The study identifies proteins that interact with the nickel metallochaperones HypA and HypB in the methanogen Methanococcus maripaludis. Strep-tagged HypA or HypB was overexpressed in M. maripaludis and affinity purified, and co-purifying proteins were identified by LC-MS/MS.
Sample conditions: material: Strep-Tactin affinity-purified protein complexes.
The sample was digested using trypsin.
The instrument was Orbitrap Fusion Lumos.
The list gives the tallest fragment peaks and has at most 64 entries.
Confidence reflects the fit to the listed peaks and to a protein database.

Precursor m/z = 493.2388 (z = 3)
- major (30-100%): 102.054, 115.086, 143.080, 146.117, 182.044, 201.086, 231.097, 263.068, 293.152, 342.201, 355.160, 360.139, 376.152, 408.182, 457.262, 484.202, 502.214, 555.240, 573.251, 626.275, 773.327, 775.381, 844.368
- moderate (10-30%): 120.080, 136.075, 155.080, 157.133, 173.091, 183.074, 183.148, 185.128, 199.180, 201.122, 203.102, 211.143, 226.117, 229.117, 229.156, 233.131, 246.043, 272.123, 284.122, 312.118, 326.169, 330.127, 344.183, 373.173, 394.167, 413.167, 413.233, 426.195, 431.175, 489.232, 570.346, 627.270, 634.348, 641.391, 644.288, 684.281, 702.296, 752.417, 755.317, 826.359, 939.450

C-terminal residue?
Leucine or isoleucine [L/I].

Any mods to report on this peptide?
Yes, the peptide bears oxidation on M13.

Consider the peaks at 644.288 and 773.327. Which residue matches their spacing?
The difference is 129.039, which corresponds to glutamate (E), residue mass 129.043.

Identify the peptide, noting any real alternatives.
1. AATEEAAEALIEM(ox)L 99%

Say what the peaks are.
102.05 [imm. E], 115.09 [a2], 143.08 [b2], 226.12 [b3-H2O], 272.12 [int EAA], 312.12 [int EEA-H2O], 330.13 [int EEA], 344.18 [y3-CH4SO], 355.16 [b4-H2O], 360.14 [int TEE], 373.17 [b4], 408.18 [y3], 431.18 [int ATEE], 457.26 [y4-CH4SO], 484.20 [b5-H2O], 502.21 [b5], 555.24 [b6-H2O], 570.35 [y5-CH4SO], 573.25 [b6], 626.28 [b7-H2O], 634.35 [y5], 641.39 [y6-CH4SO], 644.29 [b7], 755.32 [b8-H2O], 773.33 [b8], 826.36 [b9-H2O], 844.37 [b9], 939.45 [b10-H2O]

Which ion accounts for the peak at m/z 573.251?
m/z 573.251 is labelled b6, which refers to the first 6 residues (AATEEA), charge 1+.

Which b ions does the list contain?
b2, b4, b5, b6, b7, b8 and b9.

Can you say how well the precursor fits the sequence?
-4.9 ppm, based on a calculated m/z of 493.2412.